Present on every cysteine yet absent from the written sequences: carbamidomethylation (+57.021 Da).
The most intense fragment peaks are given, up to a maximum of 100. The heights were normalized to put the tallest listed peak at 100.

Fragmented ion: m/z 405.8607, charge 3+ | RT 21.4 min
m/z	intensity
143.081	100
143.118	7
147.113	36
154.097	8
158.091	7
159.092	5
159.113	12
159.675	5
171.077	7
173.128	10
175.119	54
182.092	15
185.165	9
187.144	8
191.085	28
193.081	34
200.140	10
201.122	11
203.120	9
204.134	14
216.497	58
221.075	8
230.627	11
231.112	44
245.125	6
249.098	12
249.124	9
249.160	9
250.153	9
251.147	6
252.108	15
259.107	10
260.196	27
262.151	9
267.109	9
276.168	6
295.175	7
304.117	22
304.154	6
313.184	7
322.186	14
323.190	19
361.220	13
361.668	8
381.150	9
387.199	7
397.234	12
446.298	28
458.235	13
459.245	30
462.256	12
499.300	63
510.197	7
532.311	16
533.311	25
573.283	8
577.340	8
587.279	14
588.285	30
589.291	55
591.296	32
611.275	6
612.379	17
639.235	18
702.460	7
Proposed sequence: NHEEEMSVLK
Posterior probability: 0.90
PTMs: none
Precursor mass error: +0.1 ppm
Bonds covered: 7 of 9
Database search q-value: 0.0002
Species: Bos taurus
Assignments: y1 = 147.113, b2 = 252.108, y2 = 260.196, b3 = 381.150, y4 = 446.298, b4 = 510.197, y5 = 577.340, b5 = 639.235

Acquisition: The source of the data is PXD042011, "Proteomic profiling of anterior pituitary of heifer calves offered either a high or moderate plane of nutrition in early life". Source organism: Bos taurus. Recorded for this sample: material: anterior pituitary; time: 21 weeks of age. Protein digestion was performed with trypsin. Fragmentation was carried out by HCD, with Q Exactive HF as the instrument.